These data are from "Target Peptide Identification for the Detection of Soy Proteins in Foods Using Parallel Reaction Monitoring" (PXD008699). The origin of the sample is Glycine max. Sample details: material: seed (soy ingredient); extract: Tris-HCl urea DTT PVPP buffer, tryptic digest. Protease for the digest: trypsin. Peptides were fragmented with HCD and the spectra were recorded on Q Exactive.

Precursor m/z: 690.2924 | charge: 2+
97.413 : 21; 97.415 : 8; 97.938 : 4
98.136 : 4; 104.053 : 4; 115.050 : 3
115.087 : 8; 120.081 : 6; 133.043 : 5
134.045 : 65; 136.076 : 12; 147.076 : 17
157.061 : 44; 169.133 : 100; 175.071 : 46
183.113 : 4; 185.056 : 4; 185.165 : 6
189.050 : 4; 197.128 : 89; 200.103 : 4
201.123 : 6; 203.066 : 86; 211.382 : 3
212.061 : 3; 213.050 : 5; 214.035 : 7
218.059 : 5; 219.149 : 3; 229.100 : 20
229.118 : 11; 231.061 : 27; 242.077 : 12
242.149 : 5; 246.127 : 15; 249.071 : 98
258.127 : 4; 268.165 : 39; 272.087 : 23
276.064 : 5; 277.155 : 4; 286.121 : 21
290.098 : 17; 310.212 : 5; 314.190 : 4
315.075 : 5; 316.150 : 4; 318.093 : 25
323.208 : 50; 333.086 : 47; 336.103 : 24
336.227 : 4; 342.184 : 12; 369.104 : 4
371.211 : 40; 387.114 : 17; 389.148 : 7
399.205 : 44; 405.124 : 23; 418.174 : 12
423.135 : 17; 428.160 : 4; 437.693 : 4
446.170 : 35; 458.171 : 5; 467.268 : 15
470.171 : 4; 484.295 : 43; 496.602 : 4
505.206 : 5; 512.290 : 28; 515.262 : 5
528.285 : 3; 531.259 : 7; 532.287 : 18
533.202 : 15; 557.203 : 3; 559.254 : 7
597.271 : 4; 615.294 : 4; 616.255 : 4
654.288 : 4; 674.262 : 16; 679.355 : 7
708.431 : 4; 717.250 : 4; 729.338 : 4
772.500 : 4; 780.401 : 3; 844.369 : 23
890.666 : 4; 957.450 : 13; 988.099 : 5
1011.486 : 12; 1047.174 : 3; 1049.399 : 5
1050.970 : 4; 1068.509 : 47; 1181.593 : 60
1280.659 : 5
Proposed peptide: LGPMIGC[+57.0215]DLSSDD
How sure: 0.99
Other candidates: none in contention
Mods: carbamidomethylation on C7 | Elemental formula: C55H90N14O23S2 | Theoretical neutral mass: 1378.5745 Da | Cleavages seen: 9 of 12 | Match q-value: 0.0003
Ion assignments: 104.053 = imm M; 133.043 = imm C(cam); 134.045 = y1; 231.061 = y2-H2O; 249.071 = y2; 268.165 = b3; 272.087 = int. SSD-H2O; 286.121 = int. GPM; 290.098 = int. SSD; 316.150 = int. DLS; 318.093 = y3-H2O; 333.086 = int. GC[+57.0215]D; 336.103 = y3; 342.184 = int. PMI; 371.211 = a4; 389.148 = int. C[+57.0215]DL; 399.205 = b4; 405.124 = y4-H2O; 423.135 = y4; 446.170 = int. IGC[+57.0215]D; 484.295 = a5; 512.290 = b5; 674.262 = int. PMIGC[+57.0215]D; 729.338 = b7; 844.369 = b8; 957.450 = b9